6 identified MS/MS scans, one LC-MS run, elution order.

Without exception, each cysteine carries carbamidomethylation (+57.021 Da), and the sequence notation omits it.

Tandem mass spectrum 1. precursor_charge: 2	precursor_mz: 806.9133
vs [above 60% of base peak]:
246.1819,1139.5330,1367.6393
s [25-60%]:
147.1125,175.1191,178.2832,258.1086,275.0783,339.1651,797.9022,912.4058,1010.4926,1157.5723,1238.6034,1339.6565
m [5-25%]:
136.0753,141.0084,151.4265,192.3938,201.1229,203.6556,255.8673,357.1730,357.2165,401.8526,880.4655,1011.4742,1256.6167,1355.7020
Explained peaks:
y1+	147.1125
y2+	246.1819
b2+	258.1086
b3-H2O+	339.1651
b3+	357.1730
y3-H2O+	357.2165
prec-H2O++	797.9022
b9+	1010.4926
b10+	1139.5330
y10+	1157.5723
b11+	1238.6034
a12+	1339.6565
y12+	1355.7020
b12+	1367.6393
Assignment: EQVVPRGEDEVEVK [very strong]
Modified residues: none
Elemental formula: C68H113N19O26
Calculated monoisotopic mass: 1611.8104 Da
Backbone bonds with an ion: 8 of 13
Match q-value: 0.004
Order taken from the database: E1-Q2, P5-D9

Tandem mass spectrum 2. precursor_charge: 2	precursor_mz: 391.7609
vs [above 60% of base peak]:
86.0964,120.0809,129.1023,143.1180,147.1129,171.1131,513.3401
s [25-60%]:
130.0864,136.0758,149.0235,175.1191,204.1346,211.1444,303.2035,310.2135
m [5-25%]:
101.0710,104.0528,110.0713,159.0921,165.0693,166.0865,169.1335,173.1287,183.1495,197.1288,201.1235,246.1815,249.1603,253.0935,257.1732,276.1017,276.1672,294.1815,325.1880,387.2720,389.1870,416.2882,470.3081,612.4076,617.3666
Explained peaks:
L/I immonium	86.0964
y1-H2O+	129.1023
y1-NH3+	130.0864
a2+	143.1180
y1+	147.1129
internal-VP-CO	169.1335
b2+	171.1131
internal-PL-CO	183.1495
internal-VP	197.1288
y2+	204.1346
internal-PL	211.1444
y5++	257.1732
y3+	303.2035
internal-VPL	310.2135
y4+	416.2882
y5+	513.3401
y6+	612.4076
Assignment: AVVPLVGK [strong]
Modified residues: none
Elemental formula: C37H67N9O9
Calculated monoisotopic mass: 781.5062 Da
Backbone bonds with an ion: 6 of 7
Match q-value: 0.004
Order taken from the database: A1-V2

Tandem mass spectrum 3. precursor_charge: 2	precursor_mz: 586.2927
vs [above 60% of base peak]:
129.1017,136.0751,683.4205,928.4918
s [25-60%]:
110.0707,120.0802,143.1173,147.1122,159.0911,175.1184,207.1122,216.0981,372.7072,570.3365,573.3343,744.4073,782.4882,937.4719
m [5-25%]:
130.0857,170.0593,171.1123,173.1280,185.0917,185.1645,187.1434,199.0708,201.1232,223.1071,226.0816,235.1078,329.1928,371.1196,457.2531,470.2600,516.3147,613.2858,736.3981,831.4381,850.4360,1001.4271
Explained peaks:
Y immonium	136.0751
y1+	175.1184
a2+	207.1122
b2+	235.1078
y4+	516.3147
y5+	573.3343
y6+	736.3981
y7+	850.4360
y8+	937.4719
Assignment: AYSNYGDIIR [strong]
Modified residues: none
Elemental formula: C52H78N14O17
Calculated monoisotopic mass: 1170.5669 Da
Backbone bonds with an ion: 6 of 9
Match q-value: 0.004
Order taken from the database: A1-Y2, D7-I9

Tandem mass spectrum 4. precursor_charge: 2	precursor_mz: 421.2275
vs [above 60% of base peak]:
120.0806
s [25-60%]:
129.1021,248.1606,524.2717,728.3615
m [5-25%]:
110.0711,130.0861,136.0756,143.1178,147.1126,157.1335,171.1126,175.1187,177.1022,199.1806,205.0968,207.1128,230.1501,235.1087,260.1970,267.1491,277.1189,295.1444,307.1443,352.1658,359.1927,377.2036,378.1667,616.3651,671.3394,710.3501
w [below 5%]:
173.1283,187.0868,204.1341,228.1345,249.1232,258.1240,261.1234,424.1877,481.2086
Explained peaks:
F immonium	120.0806
y1-H2O+	129.1021
y1-NH3+	130.0861
a2+	143.1178
y1+	147.1126
b2+	171.1126
internal-GF-CO	177.1022
internal-GF	205.0968
y2-H2O+	230.1501
y2+	248.1606
internal-FE-CO	249.1232
internal-FF-CO	267.1491
internal-FE	277.1189
internal-FF	295.1444
internal-GFF	352.1658
y3-H2O+	359.1927
y3+	377.2036
internal-FET	378.1667
internal-FFE	424.1877
internal-GFFE	481.2086
y4+	524.2717
y5+	671.3394
y6-H2O+	710.3501
y6+	728.3615
Assignment: LGFFETK [very strong]
Modified residues: none
Elemental formula: C41H60N8O11
Calculated monoisotopic mass: 840.4382 Da
Backbone bonds with an ion: 6 of 6
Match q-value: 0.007
Order taken from the database: none

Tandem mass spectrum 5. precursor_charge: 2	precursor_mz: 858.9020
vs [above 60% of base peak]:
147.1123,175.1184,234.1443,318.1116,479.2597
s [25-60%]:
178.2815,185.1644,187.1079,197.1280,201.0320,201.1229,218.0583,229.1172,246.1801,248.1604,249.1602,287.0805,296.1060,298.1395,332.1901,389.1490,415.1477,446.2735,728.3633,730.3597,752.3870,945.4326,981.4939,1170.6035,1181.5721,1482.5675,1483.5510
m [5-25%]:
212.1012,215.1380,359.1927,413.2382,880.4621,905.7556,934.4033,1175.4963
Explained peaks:
y1+	147.1123
a2+	201.1229
b2+	229.1172
y3+	332.1901
b3+	389.1490
y4+	479.2597
y7+	752.3870
y9+	981.4939
y11+	1181.5721
Assignment: IDCFAETQSSVFGQK [very strong]
Modified residues: only the fixed ones
Elemental formula: C74H113N19O26S
Calculated monoisotopic mass: 1715.7825 Da
Backbone bonds with an ion: 8 of 14
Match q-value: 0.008
Order taken from the database: I1-D2, A5-E6, T7-Q8, S9-V11, G13-Q14

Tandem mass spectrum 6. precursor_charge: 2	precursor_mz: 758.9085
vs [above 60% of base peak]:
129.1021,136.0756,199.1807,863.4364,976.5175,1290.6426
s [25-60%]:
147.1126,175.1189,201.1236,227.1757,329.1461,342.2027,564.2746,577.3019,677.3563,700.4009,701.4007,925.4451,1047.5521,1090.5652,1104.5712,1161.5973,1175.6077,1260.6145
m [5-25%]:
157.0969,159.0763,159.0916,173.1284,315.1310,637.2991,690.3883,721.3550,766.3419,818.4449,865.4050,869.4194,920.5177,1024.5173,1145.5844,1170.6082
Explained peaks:
W immonium	159.0916
y1+	175.1189
a2+	199.1807
b2+	227.1757
internal-EAN	315.1310
y6+	564.2746
y7+	677.3563
y8+	863.4364
y9+	976.5175
y10+	1090.5652
y11+	1161.5973
y12+	1290.6426
Assignment: ILEANLWLSSGGTR [very strong]
Modified residues: none
Elemental formula: C67H109N19O21
Calculated monoisotopic mass: 1515.8045 Da
Backbone bonds with an ion: 8 of 13
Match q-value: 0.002
Order taken from the database: S9-T13

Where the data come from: Digestion protease: trypsin. Instrument of acquisition: Orbitrap Fusion Lumos.